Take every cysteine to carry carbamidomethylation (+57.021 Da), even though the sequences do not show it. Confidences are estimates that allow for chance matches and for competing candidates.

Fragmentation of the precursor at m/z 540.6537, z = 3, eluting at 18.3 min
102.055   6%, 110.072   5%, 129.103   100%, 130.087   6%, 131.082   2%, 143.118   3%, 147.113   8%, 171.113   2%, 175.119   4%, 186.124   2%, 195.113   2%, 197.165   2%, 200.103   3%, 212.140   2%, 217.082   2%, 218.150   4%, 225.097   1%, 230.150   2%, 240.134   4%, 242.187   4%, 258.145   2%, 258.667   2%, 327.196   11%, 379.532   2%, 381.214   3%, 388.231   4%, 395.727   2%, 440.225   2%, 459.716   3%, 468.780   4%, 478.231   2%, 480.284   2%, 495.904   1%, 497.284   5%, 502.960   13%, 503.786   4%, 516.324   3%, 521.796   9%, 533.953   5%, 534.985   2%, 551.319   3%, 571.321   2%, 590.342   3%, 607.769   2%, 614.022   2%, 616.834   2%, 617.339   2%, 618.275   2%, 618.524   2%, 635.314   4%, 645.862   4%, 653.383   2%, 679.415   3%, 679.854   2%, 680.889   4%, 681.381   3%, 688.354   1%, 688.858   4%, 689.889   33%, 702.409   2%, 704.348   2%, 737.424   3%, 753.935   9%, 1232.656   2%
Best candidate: IKAQKDKEKAVYAK, 0.99
Modifications: none
Molecular formula: C73H126N20O21
Precursor error: -0.8 ppm
From protein: Peptidyl-prolyl cis-trans isomerase D (PPID, Q08752)
Protein positions: 354-367
Precursor neutral mass: 1618.939 Da
Fragment annotation:
129.103  y1-18
689.889  y12^2
502.960  y13^3
753.935  y13^2
147.113  y1
130.087  y1-17
102.055  imm(E)
680.889  y12-18^2
468.780  y8^2
242.187  b2
218.150  y2
645.862  y11-17^2
381.214  y3
737.424  b13^2
681.381  y12-17^2
590.342  y10^2
551.319  y5
679.415  y6
534.985  p-17^3
212.140  b4-18^2
480.284  y4
395.727  y7-18^2

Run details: The sample is from Homo sapiens. Sample details: strain: K562; material: cytoplasmic fraction; extract: total protein; method: nanoLC-MS/MS Q Exactive Plus, data-dependent. The digesting enzyme was trypsin. Fragmentation used: HCD.